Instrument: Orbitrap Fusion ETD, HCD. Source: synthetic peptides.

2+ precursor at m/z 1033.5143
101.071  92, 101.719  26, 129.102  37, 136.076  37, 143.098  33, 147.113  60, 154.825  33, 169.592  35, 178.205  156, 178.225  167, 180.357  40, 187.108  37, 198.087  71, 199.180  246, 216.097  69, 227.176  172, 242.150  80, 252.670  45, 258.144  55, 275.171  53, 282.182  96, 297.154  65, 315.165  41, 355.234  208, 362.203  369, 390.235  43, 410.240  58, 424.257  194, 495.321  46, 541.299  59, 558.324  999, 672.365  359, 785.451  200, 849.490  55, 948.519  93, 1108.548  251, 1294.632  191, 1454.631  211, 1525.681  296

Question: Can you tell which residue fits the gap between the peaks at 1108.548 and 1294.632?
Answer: The residue matching the gap of 186.084 is tryptophan (W), residue mass 186.079.

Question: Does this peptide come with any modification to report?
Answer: Yes, the peptide carries carbamidomethylation on C7 and carbamidomethylation on C9.

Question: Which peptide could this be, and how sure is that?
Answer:
* LLQSVAC[Carbamidomethyl]WC[Carbamidomethyl]YLNPVSQK (high, 99%)

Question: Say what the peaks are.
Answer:
immonium Q: 101.071
y_1-H2O: 129.102
immonium Y: 136.076
y_1: 147.113
int SV: 187.108
int QS-H2O: 198.087
a_2: 199.180
int QS: 216.097
b_2: 227.176
int LQ: 242.150
y_2-NH3: 258.144
y_2: 275.171
int QSV-H2O: 297.154
int QSV: 315.165
b_3: 355.234
y_3: 362.203
b_4-H2O: 424.257
y_5-NH3: 541.299
y_5: 558.324
y_6: 672.365
y_7: 785.451
y_8: 948.519
y_9: 1108.548
y_10: 1294.632
y_11: 1454.631
y_12: 1525.681

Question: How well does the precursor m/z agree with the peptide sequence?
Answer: The m/z calculates to 1033.5135, so the error is +0.7 ppm.

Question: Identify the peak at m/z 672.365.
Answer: m/z 672.365 = y_6; the last 6 residues (NPVSQK), charge 1+.

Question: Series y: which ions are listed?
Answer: y1, y2, y3, y5, y6, y7, y8, y9, y10, y11 and y12.

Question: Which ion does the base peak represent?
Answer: The peak at m/z 558.324 is y_5: the last 5 residues (PVSQK), charge 1+.